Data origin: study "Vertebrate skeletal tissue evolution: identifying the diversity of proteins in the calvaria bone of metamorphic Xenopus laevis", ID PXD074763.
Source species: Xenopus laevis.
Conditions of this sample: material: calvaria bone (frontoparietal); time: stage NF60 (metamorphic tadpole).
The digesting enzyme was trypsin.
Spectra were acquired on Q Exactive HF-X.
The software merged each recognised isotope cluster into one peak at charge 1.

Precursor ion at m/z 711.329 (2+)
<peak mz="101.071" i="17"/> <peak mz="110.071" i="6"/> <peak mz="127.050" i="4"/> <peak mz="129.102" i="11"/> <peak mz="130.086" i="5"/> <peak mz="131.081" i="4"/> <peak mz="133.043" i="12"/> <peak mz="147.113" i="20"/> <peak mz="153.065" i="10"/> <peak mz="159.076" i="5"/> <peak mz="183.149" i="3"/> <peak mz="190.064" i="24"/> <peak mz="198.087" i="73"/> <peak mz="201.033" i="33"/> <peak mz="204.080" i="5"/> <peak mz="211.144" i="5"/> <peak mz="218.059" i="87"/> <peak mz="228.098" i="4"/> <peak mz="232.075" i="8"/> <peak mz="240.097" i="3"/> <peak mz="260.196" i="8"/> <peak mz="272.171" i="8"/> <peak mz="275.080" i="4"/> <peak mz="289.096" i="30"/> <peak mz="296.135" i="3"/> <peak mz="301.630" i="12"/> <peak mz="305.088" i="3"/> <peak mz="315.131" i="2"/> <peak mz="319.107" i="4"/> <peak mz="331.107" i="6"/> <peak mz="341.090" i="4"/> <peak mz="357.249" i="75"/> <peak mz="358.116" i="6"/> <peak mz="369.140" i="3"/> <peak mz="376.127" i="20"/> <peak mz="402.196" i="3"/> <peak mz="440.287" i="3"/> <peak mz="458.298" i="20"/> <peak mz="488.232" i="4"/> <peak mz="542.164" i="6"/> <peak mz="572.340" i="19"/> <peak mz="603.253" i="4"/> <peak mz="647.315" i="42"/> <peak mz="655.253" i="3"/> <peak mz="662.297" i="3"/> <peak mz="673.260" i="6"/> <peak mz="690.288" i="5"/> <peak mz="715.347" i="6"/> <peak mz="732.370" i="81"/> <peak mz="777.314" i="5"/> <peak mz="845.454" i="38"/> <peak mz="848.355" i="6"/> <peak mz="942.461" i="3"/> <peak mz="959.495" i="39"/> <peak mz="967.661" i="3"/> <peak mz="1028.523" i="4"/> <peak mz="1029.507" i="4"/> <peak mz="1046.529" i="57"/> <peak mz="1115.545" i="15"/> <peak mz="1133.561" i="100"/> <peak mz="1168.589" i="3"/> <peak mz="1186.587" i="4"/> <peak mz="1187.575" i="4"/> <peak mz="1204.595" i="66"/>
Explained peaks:
147.113  y1
260.196  y2
357.249  y3
458.298  y4
572.340  y5
732.370  y6
845.454  y7
959.495  y8
1046.529  y9
1133.561  y10
1204.595  y11
218.059  b2
289.096  b3
376.127  b4
690.288  b7
129.102  y1-H2O
130.086  y1-NH3
440.287  y4-H2O
715.347  y6-NH3
1028.523  y9-H2O
1029.507  y9-NH3
1115.545  y10-H2O
1186.587  y11-H2O
1187.575  y11-NH3
358.116  b4-H2O
673.260  b7-NH3
190.064  a2
662.297  a7
131.081  int AS-CO
159.076  int AS
183.149  int PL-CO
204.080  int C(+57.02)A-CO
211.144  int PL
232.075  int C(+57.02)A
275.080  int C(+57.02)N
319.107  int C(+57.02)AS
402.196  int SSNI
133.043  immonium C(cam)
First choice: GC(+57.02)ASSNIC(+57.02)NTPLK
Confidence: 0.99
Modified residues: carbamidomethylation on C2 and carbamidomethylation on C8
Monoisotopic mass: 1420.6439 Da
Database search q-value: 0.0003
Protein match: Uncharacterized protein LOC108697054 (LOC108697054, A0A1L8FNW9)
Protein's organism: Xenopus laevis
Precursor neutral mass: 1420.643 Da
Residues whose order the peaks leave open: G1-C2